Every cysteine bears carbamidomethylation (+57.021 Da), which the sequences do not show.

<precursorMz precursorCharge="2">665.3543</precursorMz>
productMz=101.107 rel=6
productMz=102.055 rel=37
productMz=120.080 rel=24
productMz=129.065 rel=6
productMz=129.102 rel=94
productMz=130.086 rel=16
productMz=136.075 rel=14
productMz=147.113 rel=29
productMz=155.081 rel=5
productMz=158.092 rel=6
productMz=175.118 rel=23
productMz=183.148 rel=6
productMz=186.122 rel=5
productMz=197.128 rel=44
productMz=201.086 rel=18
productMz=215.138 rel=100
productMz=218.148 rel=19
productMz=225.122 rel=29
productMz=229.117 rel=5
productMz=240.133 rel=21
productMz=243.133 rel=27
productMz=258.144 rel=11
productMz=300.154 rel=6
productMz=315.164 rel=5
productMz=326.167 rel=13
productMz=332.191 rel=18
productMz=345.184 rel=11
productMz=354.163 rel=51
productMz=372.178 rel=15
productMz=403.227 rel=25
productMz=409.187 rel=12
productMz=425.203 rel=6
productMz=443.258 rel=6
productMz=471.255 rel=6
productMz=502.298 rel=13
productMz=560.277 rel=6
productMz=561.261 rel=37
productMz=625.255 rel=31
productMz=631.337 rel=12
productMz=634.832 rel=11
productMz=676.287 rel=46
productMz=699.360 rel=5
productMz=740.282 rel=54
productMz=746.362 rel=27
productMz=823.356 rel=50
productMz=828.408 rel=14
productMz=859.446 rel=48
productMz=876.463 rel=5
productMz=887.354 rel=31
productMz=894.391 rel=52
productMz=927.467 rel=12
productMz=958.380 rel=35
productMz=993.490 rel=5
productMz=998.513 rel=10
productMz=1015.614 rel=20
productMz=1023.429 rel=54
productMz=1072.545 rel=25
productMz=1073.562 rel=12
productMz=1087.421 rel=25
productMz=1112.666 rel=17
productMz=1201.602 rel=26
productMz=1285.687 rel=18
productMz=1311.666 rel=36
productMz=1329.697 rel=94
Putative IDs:
1. KENVLDEVANAK, probability 99%
Chemical formula: C56H96N16O21
Explained intensity: 39%
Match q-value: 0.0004
Species: Homo sapiens
Measured neutral mass: 1328.694 Da
Specificity: one end was not made by the enzyme
Peaks accounted for:
* 101.11 = a1
* 102.06 = immonium E
* 129.10 = y1-H2O
* 130.09 = y1-NH3
* 147.11 = y1
* 218.15 = y2
* 240.13 = b2-H2O
* 258.14 = b2
* 300.15 = internal EVA
* 315.16 = y3-NH3
* 332.19 = y3
* 372.18 = b3
* 403.23 = y4
* 443.26 = a4
* 471.26 = b4
* 502.30 = y5
* 631.34 = y6
* 699.36 = b6
* 746.36 = y7
* 828.41 = b7
* 859.45 = y8
* 927.47 = b8
* 998.51 = b9
* 1072.55 = y10
* 1201.60 = y11
* 1329.70 = p

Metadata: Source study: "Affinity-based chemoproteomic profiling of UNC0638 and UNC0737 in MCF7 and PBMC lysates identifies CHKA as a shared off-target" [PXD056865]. Sampled organism(s): Homo sapiens. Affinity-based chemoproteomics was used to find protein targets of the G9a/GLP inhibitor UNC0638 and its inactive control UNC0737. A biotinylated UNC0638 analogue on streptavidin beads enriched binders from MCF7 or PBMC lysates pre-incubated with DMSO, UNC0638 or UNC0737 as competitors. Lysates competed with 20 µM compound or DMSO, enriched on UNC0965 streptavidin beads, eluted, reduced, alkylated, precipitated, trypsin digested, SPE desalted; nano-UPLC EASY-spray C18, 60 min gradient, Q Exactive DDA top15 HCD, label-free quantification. Sample conditions: strain: peripheral blood mononuclear cells; material: whole cell lysate; extract: affinity pull-down on immobilised UNC0965 (biotinylated UNC0638). The proteins had been digested by trypsin. The experiment used Q Exactive as its mass spectrometer. Charge deconvolution was applied to those fragments whose charge was readable.